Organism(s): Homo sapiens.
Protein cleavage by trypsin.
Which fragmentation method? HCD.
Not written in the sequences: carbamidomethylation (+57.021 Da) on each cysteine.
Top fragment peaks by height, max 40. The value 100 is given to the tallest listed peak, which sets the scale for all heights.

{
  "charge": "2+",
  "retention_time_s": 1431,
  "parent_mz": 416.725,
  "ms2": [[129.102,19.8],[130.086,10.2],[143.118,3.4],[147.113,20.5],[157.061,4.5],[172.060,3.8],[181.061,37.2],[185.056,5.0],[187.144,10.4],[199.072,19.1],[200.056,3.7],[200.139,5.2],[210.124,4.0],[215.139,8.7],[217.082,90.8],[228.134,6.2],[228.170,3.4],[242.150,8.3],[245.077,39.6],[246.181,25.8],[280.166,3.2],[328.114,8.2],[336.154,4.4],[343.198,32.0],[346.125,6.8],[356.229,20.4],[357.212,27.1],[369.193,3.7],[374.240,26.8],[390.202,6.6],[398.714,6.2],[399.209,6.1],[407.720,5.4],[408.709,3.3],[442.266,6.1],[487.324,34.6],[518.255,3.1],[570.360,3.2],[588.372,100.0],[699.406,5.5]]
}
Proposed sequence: DETIQVK (99%)
Modified residues: none
Elemental formula: C35H61N9O14
Theoretical neutral mass: 831.4338 Da
Intensity explained: 82%
Bonds covered: 5 of 6
Species: Homo sapiens
Order not shown by the fragments: D1-E2
Assignments:
  147.11 y1
  246.18 y2
  374.24 y3
  487.32 y4
  588.37 y5
  245.08 b2
  346.13 b3
  129.10 y1-18
  130.09 y1-17
  228.17 y2-18
  356.23 y3-18
  357.21 y3-17
  570.36 y5-18
  699.41 y6-18
  328.11 b3-18
  217.08 a2
  407.72 p-18(2+)
  187.14 int. TI-28
  200.14 int. QV-28
  215.14 int. TI
  228.13 int. QV
  242.15 int. IQ
  343.20 int. TIQ
  442.27 int. TIQV